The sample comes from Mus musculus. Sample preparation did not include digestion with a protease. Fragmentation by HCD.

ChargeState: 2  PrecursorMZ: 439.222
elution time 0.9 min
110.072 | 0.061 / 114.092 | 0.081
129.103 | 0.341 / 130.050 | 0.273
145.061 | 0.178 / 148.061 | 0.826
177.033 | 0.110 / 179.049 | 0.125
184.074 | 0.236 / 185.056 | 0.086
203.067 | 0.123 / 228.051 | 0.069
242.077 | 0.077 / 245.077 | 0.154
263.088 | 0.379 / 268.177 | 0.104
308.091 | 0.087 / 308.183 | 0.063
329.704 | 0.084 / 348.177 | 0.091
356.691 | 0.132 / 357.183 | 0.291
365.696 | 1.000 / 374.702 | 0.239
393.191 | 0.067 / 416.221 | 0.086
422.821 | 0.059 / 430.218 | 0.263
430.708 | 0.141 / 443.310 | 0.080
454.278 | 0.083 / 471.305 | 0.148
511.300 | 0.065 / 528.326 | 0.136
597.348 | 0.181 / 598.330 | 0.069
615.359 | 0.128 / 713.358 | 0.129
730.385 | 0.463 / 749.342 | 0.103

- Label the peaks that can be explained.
  148.06 = y1 +E; 263.09 = y2 +D; 749.34 = y7; 471.31 = b4; 528.33 = b5 +G; 615.36 = b6 +S; 308.18 = b6^2+; 730.39 = b7 +D; 365.70 = b7^2+; 130.05 = y1-H2O; 245.08 = y2-H2O; 268.18 = b2-NH3; 454.28 = b4-NH3; 511.30 = b5-NH3; 597.35 = b6-H2O; 598.33 = b6-NH3; 713.36 = b7-NH3; 356.69 = b7-H2O^2+; 357.18 = b7-NH3^2+; 443.31 = a4; 430.22 = prec-H2O^2+; 430.71 = prec-NH3^2+; 145.06 = int. GS; 185.06 = int. SD-H2O; 203.07 = int. SD

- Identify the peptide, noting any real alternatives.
  KRSVGSDE
Certainty: secure